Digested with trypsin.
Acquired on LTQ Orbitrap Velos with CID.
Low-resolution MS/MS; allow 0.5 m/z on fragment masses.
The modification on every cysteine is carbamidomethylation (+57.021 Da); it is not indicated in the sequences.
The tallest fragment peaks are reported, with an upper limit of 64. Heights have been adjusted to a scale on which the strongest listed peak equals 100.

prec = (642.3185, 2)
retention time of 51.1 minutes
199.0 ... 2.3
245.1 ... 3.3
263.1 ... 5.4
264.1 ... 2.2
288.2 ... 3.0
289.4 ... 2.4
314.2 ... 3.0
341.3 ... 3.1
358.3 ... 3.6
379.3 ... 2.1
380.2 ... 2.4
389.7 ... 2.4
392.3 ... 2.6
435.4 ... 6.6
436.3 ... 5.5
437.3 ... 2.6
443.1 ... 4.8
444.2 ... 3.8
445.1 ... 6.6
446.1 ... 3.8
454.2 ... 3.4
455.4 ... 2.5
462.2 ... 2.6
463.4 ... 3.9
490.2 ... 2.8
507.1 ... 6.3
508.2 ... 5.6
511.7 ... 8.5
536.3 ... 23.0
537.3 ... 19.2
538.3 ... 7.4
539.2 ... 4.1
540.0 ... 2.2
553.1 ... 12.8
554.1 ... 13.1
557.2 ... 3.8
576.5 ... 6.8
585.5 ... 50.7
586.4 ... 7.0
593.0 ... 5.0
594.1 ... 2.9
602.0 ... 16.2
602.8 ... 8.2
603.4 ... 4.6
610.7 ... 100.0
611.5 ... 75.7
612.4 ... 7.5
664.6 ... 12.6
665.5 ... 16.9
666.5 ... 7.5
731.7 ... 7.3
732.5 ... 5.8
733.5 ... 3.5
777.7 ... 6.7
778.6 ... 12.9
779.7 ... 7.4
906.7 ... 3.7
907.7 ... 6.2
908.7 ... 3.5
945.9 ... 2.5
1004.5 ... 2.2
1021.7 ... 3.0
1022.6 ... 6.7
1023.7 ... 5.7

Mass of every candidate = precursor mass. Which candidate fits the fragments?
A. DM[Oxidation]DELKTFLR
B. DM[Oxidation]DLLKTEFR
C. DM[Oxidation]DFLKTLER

Chosen: A (DM[Oxidation]DELKTFLR). Matched fragment ions of the b and y series: 12 for A, 6 for B and 7 for C.

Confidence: 99%
Peak labels:
ion	m/z
y2 +LR	288.2
y3 +F	435.4
y4 +T	536.3
y5 +K	664.6
y6 +L	777.7
y7 +E	906.7
y8 +D	1021.7
y8(2+)	511.7
b2 +DM[Oxidation]	263.1
b2-H2O	245.1